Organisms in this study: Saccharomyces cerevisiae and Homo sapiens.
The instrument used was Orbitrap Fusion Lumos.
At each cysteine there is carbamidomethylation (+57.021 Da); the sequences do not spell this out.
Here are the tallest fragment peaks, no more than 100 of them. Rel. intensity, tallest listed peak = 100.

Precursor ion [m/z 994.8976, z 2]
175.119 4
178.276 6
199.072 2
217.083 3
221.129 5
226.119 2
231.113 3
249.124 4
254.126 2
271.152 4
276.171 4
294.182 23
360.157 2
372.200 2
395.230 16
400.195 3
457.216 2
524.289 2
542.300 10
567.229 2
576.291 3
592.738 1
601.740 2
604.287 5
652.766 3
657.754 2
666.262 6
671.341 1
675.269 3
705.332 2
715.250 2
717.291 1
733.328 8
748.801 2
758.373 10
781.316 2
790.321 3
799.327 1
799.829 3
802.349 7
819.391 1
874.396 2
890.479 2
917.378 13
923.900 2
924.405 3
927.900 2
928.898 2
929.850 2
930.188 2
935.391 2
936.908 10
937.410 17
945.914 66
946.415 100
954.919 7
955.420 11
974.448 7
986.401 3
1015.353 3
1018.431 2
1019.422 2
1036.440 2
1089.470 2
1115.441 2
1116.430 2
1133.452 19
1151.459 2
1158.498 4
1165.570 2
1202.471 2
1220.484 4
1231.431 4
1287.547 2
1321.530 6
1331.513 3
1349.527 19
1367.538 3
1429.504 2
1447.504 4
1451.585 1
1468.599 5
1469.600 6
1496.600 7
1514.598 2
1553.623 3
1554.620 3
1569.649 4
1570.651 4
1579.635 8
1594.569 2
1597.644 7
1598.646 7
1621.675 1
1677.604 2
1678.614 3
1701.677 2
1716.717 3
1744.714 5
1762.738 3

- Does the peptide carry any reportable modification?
  Yes, the peptide is modified: phosphorylation on S8.

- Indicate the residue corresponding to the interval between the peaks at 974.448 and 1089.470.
  Measured gap 115.022 versus residue mass 115.027: a match to aspartate (D).

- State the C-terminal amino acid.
  Lysine (K).

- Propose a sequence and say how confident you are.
  GGREGFES(ph)DTDSEFTFK
Confidence: firm
Other contenders: none

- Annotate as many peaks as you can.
  parent-H3PO4 2+ 13C 946.42; parent-H3PO4 2+ 945.91; y2 294.18; b11-H3PO4 1133.45; b13-H3PO4 1349.53; y3 395.23; b9-H3PO4 917.38; y6 758.37; y4 542.30; b7 733.33; b15-H3PO4 13C 1598.65; b14-H3PO4 1496.60; b8-H3PO4 802.35; b15-H3PO4 1597.64; y8 974.45; b6 604.29; b16-H3PO4 1744.71; int(FT-CO) 221.13; b12-H3PO4 1220.48; y2-H2O 276.17; b13 1447.50; b11 1231.43; int(FT) 249.12; y10-H3PO4 1158.50; b3 271.15; b4 400.20; b9 1015.35; b13-H3PO4 2+ 675.27; a6 576.29; int(DT) 217.08; int(FT-H2O) 231.11; b15-H2O 13C 1678.61; b13-H2O 1429.50; a7 705.33; b14 1594.57; b11-H3PO4 2+ 567.23; b14-H3PO4 2+ 748.80; a4 372.20; y11-H3PO4 1287.55; b5 457.22; b3-NH3 254.13; y4-H2O 524.29; y9 1089.47; b10-H3PO4 1018.43; int(DT-H2O) 199.07; b10-H3PO4 13C 1019.42; b15-H2O 1677.60; b13-H2O 2+ 715.25; y5 671.34; b15-H3PO4 2+ 799.33

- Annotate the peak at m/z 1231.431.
  You are looking at b11 at m/z 1231.431, which corresponds to the first 11 residues (GGREGFESDTD), charge 1+.